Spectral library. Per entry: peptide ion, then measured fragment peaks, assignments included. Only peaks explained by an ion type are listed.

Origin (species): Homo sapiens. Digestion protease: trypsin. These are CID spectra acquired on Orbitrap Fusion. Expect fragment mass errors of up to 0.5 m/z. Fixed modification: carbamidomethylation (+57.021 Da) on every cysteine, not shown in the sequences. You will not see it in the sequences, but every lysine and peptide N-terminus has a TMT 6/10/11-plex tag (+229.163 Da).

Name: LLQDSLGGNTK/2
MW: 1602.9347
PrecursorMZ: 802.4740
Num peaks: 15
343.2 14 b1
376.3 36 y1
377.2 12 y1+i
456.3 17 b2
584.3 11 b3
648.3 14 y4
699.3 78 b4
700.4 20 b4+i
705.3 31 y5
786.5 88 b5
793.6 100 prec-H2O^2
818.4 18 y6
905.4 82 y7
956.4 16 b7
1261.6 26 y10
Confidence: almost certain, 99%